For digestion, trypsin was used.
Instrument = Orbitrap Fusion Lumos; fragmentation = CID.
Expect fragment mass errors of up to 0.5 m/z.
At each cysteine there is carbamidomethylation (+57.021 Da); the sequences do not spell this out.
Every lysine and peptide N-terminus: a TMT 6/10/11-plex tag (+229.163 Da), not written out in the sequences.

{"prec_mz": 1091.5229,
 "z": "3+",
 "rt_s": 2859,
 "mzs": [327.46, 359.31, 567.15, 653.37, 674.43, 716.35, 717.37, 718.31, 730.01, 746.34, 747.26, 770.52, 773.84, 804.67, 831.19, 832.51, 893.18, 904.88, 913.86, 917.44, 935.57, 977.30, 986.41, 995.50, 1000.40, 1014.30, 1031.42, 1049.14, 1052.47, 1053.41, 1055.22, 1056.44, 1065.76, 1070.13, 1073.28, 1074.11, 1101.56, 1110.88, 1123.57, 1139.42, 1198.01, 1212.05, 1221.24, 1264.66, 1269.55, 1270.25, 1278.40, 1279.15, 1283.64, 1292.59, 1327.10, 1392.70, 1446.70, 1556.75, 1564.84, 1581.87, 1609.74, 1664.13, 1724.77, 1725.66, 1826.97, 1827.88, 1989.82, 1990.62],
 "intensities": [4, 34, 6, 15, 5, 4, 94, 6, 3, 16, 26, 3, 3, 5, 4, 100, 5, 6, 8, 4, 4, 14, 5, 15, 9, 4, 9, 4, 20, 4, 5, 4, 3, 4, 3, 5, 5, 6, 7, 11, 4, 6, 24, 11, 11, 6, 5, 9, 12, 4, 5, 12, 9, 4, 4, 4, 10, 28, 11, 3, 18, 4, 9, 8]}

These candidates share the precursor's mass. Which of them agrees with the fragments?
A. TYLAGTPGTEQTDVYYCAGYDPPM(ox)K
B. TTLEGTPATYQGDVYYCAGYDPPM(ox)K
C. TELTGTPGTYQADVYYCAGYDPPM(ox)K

B, peptide TTLEGTPATYQGDVYYCAGYDPPM(ox)K. b and y ions matched: 14 for A, 19 for B and 16 for C.

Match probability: 98%
Annotated peaks:
717.37 y4+
359.31 y4++
1221.24 y19++ or b20++
1052.47 y7+
1826.97 b15+
995.50 y6+
1392.70 b11+
1283.64 y9+
1264.66 b10+
1139.42 b19++
1269.55 b21-H2O++
1609.74 y11+
1446.70 y10+
1123.57 y8+
904.88 b15-H2O++
718.31 y4+ 13C
1101.56 b9+
986.41 b16-H2O++
1327.10 b22++
674.43 b4+
1053.41 y7+ 13C
1564.84 b13+
1827.88 b15+ 13C
716.35 b12-H2O++
773.84 b13-H2O++